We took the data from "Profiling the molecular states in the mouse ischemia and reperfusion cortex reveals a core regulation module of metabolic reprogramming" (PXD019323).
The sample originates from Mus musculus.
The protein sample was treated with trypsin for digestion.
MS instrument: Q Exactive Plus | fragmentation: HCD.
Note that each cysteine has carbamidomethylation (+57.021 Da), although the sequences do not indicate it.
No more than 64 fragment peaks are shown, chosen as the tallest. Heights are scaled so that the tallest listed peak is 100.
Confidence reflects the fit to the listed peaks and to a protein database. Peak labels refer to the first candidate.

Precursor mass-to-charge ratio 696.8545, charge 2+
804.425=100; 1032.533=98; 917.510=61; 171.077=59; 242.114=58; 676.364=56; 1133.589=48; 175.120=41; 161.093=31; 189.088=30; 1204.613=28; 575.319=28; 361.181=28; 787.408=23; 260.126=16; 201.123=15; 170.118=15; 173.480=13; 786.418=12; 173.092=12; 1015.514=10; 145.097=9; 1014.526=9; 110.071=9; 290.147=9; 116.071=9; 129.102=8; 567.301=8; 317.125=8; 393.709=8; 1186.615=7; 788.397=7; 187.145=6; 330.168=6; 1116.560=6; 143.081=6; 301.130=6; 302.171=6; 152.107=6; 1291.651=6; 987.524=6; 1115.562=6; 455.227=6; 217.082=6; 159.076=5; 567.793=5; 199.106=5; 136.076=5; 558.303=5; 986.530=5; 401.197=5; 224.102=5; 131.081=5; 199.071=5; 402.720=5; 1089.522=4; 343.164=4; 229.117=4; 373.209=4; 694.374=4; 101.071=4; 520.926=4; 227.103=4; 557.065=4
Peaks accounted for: 101.071 = Imm-Q, 131.081 = int SA-CO, 145.097 = int AT-CO, 159.076 = int SA, 161.093 = a2, 171.077 = b2-H2O, 173.092 = int AT, 175.120 = y1, 189.088 = b2, 199.071 = int TD-H2O, 217.082 = int TD, 242.114 = b3-H2O, 260.126 = b3, 290.147 = y2, 330.168 = int TDL, 343.164 = b4-H2O, 361.181 = y3, 393.709 = y6-H2O^2, 402.720 = y6^2, 567.301 = y9^2, 575.319 = y4, 676.364 = y5, 786.418 = y6-H2O, 787.408 = y6-NH3, 804.425 = y6, 917.510 = y7, 1014.526 = b9-H2O, 1015.514 = b9-NH3, 1032.533 = b9, 1115.562 = y9-H2O, 1116.560 = y9-NH3, 1133.589 = y9, 1186.615 = y10-H2O, 1204.613 = y10, 1291.651 = y11
Candidate: TSATDLQTK(hib)ADR [fairly confident]
PTMs: hydroxyisobutyrylation on K9
Formula: C56H97N17O24
Calculated monoisotopic mass: 1391.6892 Da
Mass error: +3.7 ppm
Share of listed intensity explained: 82%
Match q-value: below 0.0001
Stretches of unproven order: T4-D5